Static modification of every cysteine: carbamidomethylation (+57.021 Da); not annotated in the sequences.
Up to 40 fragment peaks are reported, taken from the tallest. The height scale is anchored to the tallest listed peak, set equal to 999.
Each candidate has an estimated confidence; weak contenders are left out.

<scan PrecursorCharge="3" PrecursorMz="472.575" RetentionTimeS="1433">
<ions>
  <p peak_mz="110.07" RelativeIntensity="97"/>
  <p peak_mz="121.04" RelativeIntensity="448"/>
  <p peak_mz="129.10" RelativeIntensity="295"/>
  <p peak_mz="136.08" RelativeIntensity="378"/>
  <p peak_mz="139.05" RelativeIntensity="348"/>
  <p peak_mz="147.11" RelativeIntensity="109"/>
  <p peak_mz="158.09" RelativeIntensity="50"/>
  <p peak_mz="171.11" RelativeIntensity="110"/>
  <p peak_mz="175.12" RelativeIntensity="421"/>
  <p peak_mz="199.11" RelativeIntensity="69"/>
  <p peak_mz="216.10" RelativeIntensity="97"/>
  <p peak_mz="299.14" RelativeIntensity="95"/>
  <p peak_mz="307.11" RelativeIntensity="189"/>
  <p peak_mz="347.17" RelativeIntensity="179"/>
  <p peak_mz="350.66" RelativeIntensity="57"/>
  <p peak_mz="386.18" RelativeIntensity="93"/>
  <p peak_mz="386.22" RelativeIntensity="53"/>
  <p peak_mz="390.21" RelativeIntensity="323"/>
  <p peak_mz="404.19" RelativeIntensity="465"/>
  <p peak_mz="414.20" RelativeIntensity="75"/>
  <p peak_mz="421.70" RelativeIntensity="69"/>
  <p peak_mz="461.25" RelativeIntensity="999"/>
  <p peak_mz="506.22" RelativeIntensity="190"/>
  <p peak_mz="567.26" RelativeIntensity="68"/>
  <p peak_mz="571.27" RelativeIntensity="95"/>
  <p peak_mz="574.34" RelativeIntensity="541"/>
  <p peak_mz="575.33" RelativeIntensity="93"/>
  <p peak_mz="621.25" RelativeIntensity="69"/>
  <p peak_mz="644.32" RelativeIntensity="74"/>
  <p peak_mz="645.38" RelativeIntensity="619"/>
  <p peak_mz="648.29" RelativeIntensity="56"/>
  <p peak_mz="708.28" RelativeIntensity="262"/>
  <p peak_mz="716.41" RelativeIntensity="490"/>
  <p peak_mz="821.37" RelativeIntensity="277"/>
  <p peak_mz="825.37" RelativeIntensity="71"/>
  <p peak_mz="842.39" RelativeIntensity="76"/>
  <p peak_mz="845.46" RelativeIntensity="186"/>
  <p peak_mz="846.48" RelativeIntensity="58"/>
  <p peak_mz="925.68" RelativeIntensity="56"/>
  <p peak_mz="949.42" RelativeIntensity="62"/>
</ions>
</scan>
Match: KSMSHQ[Deamidated]AAIASQR - 99%
PTMs: deamidation on Q6 | Calculated monoisotopic mass: 1414.6987 Da | Intensity explained: 53% | From protein: Vacuolar protein sorting-associated protein 26B (VPS26B, Q4G0F5) | Protein positions: 301-313 | Organism: Homo sapiens | Neutral mass: 1414.703 Da
Peaks accounted for: 110.07 imm. H, 158.09 y1-NH3, 175.12 y1, 199.11 b2-NH3, 216.10 internal-SQ, 350.66 b6²⁺, 386.18 b7²⁺, 390.21 y3, 421.70 b8²⁺, 461.25 y4, 571.27 b5, 574.34 y5, 644.32 y12²⁺, 645.38 y6, 716.41 y7, 825.37 b8-NH3, 842.39 b8, 845.46 y8

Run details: Organism: Homo sapiens. Protease for the digest: trypsin. Frag. method: HCD.